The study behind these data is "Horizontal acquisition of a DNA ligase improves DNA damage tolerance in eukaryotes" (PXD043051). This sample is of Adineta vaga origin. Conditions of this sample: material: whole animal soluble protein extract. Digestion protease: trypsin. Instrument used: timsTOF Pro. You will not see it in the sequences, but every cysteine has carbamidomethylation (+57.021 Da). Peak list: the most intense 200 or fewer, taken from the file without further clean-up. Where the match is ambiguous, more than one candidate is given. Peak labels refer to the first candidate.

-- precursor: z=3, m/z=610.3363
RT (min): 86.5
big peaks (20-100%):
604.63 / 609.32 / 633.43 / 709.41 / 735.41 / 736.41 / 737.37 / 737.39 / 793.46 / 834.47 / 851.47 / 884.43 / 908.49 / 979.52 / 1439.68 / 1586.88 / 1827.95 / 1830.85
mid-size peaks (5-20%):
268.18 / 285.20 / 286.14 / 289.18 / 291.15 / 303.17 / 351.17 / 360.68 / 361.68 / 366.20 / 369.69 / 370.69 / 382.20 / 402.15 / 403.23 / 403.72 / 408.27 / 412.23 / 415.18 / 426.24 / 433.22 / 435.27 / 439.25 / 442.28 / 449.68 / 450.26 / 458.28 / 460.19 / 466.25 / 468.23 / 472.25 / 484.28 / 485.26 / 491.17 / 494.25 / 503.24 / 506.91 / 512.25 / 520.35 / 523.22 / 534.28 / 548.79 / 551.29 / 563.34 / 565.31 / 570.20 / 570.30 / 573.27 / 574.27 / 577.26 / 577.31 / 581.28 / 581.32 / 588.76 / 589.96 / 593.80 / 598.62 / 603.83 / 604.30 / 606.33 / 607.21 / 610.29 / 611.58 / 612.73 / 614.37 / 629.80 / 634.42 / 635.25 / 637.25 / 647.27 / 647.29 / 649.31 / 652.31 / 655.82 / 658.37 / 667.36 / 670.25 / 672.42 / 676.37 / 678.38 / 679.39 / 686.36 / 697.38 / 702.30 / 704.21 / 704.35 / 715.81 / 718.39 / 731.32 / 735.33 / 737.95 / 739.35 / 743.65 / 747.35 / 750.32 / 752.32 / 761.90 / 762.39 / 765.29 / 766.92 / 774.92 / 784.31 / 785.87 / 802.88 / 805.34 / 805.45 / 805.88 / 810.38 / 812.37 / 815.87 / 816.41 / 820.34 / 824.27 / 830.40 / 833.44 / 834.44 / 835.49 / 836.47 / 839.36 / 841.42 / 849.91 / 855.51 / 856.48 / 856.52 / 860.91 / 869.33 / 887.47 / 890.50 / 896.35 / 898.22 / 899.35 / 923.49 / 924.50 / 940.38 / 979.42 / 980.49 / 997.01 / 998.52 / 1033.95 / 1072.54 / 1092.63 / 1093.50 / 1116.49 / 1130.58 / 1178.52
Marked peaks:
y4	520.35
y5	633.43
y6	793.46
y7	908.49
y8	979.52
y9	1092.63
b3	382.20
b6	737.37
b6-NH3++	360.68
b7-NH3	833.44
b10-H2O	1178.52
b7-NH3 isotope	834.44
Proposed sequence: LMHLNQLADCLLLFK - very high
Modifications: only the fixed ones
Formula: C83H137N21O21S2
Calculated monoisotopic mass: 1827.9739 Da
Precursor error: +7.2 ppm
Intensity explained: 19%
Cleavages seen: 7 of 14
Observed mass: 1827.987 Da